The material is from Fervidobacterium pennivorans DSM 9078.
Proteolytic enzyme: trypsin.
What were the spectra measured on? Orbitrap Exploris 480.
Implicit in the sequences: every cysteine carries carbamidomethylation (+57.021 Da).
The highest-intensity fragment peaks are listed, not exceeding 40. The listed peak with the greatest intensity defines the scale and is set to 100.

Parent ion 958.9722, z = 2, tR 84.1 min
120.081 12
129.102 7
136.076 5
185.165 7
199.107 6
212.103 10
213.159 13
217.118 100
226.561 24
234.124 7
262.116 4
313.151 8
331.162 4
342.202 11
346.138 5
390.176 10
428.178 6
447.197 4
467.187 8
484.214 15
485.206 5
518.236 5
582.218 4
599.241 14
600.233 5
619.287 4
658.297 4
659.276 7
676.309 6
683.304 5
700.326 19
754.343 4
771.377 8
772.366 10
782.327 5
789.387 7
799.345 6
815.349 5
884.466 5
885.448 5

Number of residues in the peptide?
19 residues long.

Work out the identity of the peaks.
m/z 120.081: immonium F
m/z 199.107: y2-18
m/z 212.103: internal PN
m/z 217.118: y2
m/z 234.124: a2
m/z 262.116: b2
m/z 313.151: y3-18
m/z 331.162: y3
m/z 390.176: b3
m/z 428.178: internal DPNT
m/z 447.197: b4
m/z 484.214: internal PNTGN
m/z 518.236: b5
m/z 619.287: b6
m/z 658.297: b7-18
m/z 659.276: b7-17
m/z 676.309: b7
m/z 683.304: y7-17
m/z 700.326: y7
m/z 771.377: b8-18
m/z 772.366: b8-17
m/z 789.387: b8
m/z 815.349: y8
m/z 884.466: b9-18
m/z 885.448: b9-17

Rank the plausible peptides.
1. NFQGATGIISIDPNTGNPT (0.99)